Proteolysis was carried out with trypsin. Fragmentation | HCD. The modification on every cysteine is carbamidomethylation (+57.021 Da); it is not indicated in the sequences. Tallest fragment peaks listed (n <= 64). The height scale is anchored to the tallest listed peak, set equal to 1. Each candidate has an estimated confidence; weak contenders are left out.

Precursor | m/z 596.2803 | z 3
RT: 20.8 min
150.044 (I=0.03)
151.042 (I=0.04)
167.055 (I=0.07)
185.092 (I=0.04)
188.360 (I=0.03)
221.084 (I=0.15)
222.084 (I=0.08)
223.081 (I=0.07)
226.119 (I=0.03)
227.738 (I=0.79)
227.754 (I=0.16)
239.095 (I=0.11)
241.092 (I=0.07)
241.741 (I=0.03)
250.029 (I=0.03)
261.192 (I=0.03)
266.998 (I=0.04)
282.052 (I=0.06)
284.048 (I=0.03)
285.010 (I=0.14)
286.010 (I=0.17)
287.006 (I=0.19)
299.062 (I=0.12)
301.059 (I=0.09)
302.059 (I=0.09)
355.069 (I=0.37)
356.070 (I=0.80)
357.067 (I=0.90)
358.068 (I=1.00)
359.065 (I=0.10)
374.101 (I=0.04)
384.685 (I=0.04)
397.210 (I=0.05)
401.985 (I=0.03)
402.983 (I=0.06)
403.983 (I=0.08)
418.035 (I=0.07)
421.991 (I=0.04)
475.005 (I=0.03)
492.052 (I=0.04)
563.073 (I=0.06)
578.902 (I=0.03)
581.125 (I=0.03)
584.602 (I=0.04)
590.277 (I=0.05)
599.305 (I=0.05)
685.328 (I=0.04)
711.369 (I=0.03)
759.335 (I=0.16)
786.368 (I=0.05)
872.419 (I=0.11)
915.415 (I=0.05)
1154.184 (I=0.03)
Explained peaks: 397.21 (y3), 599.31 (y5), 759.34 (y6), 872.42 (y7), 685.33 (b7), 786.37 (b8), 915.42 (b9), 384.69 (b8-H2O^2+), 590.28 (precursor-H2O^3+)
Sequences that fit:
1. KENAGGQTEICTTYSK (good)
Mods: only the fixed ones
Chemical formula: C73H119N21O29S
Calculated monoisotopic mass: 1785.8203 Da
Precursor mass error: -0.7 ppm
Backbone bonds with an ion: 6 of 15
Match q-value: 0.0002
Measured neutral mass: 1785.819 Da